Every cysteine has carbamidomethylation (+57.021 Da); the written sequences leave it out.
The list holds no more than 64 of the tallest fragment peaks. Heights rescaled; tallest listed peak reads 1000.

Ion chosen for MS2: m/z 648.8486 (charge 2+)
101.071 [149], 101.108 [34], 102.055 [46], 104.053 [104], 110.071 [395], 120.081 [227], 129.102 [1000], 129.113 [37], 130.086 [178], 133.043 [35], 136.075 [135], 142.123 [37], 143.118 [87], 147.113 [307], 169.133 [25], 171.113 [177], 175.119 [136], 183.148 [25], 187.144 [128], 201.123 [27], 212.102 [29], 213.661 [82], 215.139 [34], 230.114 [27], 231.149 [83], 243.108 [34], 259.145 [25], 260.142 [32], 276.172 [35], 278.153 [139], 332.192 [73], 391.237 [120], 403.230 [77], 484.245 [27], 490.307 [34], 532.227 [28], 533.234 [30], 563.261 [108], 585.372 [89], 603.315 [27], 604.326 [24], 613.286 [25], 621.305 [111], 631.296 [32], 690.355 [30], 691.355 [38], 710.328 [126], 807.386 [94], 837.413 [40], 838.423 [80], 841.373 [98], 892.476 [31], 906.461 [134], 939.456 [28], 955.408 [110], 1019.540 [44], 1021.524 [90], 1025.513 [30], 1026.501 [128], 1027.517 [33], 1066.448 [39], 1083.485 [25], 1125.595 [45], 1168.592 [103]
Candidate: KFEETTAVIMK (0.99)
Modified residues: none
Elemental formula: C58H97N13O18S
Mass error: +2.4 ppm
Explained intensity: 47%
Backbone bonds with an ion: 7 of 10
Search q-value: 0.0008
Protein: Sushi domain-containing protein (DPMN_061126, A0A9D4HI63)
Location: 159-169
Organism: Dreissena polymorpha
Order not shown by the fragments: E4-A7
Assignments:
  101.108 a1
  102.055 imm(E)
  104.053 imm(M)
  120.081 imm(F)
  129.102 y1-H2O
  130.086 y1-NH3
  147.113 y1
  259.145 b2-NH3
  260.142 y2-H2O
  276.172 b2
  278.153 y2
  391.237 y3
  490.307 y4
  807.386 b7
  892.476 y8
  906.461 b8
  1019.540 b9
  1021.524 y9
  1168.592 y10
Apparently also in the isolation window: LTQNMFCAGQK [z=2] - b2 215.139, y3 332.192, y4 403.230, y5 563.261, y6 710.328, y7 841.373, y8 955.408

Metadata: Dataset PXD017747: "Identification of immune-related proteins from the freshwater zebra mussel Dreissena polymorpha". Sample from Dreissena polymorpha. The digestion used trypsin. The mass spectrometer used for acquisition was Q Exactive HF.